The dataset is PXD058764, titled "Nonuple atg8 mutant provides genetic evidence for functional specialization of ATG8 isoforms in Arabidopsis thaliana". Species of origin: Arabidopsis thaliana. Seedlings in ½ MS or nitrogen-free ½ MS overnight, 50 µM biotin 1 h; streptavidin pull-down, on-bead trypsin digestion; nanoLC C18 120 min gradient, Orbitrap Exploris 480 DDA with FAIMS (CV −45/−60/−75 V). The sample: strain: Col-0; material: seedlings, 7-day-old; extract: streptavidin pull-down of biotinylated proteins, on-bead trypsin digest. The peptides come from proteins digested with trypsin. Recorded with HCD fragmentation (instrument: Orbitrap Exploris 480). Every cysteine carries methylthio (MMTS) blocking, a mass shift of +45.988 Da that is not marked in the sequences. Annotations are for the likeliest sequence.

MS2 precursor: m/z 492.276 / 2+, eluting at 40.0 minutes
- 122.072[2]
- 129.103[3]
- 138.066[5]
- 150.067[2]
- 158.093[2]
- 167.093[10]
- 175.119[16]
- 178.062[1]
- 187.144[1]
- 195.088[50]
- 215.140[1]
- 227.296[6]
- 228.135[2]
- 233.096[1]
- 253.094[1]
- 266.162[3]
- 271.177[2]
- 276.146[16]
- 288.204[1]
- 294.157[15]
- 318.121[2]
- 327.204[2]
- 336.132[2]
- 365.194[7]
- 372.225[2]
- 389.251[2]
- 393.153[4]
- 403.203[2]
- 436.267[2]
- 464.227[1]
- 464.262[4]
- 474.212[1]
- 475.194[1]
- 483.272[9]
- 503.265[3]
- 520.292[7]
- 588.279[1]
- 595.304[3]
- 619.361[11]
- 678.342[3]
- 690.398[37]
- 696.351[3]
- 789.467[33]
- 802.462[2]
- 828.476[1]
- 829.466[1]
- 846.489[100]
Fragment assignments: 175.12 y1, 288.20 y2, 389.25 y3, 520.29 y4, 619.36 y5, 690.40 y6, 789.47 y7, 846.49 y8, 195.09 b2, 294.16 b3, 365.19 b4, 464.26 b5, 595.30 b6, 696.35 b7, 158.09 y1-17, 271.18 y2-17, 372.23 y3-17, 503.27 y4-17, 828.48 y8-18, 829.47 y8-17, 276.15 b3-18, 678.34 b7-18, 167.09 a2, 266.16 a3, 436.27 a5, 483.27 precursor-18^2, 187.14 TI-28 internal, 215.14 TI internal, 228.14 GVA internal, 233.10 MT internal, 327.20 GVAV internal, 403.20 AVMT internal
Leading candidate: HGVAVMTIR (99%)
Mods: none
Monoisotopic mass: 982.5382 Da
Matched intensity: 91%
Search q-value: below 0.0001
Observed mass: 982.537 Da
Order not shown by the fragments: none